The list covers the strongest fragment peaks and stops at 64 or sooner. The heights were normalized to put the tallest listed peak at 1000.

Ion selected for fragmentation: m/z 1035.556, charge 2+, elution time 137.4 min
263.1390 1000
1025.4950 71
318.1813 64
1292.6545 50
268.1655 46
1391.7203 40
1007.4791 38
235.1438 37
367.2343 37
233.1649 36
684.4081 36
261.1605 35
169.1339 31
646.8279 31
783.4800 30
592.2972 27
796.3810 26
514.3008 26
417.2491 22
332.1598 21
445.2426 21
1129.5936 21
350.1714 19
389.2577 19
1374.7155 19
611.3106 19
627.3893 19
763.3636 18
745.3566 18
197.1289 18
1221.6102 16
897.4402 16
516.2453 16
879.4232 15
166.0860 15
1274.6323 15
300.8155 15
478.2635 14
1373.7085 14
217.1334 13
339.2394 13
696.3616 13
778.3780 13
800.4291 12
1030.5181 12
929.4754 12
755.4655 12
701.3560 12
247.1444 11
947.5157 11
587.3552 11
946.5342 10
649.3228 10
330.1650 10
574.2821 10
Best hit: YVSLEGFTQPVAVFLGVPF
ID confidence: very high
Modified residues: none | Matched intensity: 83% | Cleavages seen: 11 of 18 | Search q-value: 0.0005 | Cleavage: one end was not made by the enzyme
Ions assigned:
263.1390 1000 "b2+"
1025.4950 71 "b9+"
318.1813 64 "internal-AVF"
1292.6545 50 "b12+"
268.1655 46 "internal-PVA"
1391.7203 40 "b13+"
1007.4791 38 "b9-H2O+"
235.1438 37 "a2+"
367.2343 37 "internal-PVAV"
233.1649 36 "internal-FL-CO"
684.4081 36 "?"
261.1605 35 "internal-FL"
169.1339 31 "internal-PV-CO"
646.8279 31 "?"
783.4800 30 "?"
592.2972 27 "b5+"
796.3810 26 "b7+"
514.3008 26 "internal-PVAVF"
417.2491 22 "internal-VAVF"
332.1598 21 "b3-H2O+"
445.2426 21 "b4-H2O+"
1129.5936 21 "?"
350.1714 19 "b3+"
389.2577 19 "?"
1374.7155 19 "b13-H2O+ 13C"
611.3106 19 "?"
627.3893 19 "internal-PVAVFL"
763.3636 18 "?"
745.3566 18 "?"
197.1289 18 "internal-PV"
1221.6102 16 "b11+"
897.4402 16 "b8+"
516.2453 16 "?"
879.4232 15 "b8-H2O+"
166.0860 15 "y1+"
1274.6323 15 "b12-H2O+"
300.8155 15 "?"
478.2635 14 "?"
1373.7085 14 "b13-H2O+"
217.1334 13 "?"
339.2394 13 "?"
696.3616 13 "?"
778.3780 13 "b7-H2O+"
800.4291 12 "?"
1030.5181 12 "?"
929.4754 12 "?"
755.4655 12 "?"
701.3560 12 "?"
247.1444 11 "internal-VF"
947.5157 11 "?"
587.3552 11 "?"
946.5342 10 "?"
649.3228 10 "b6+"
330.1650 10 "internal-SLE"
574.2821 10 "b5-H2O+"

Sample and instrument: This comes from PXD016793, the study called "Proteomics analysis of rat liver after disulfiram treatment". Origin (species): Rattus norvegicus. Sample conditions: strain: Sprague-Dawley; material: liver; treatment: disulfiram; dose: 100 mg/kg body weight; medium: standard diet; time: 12 weeks. Digestion: trypsin. Acquired on Q Exactive with HCD.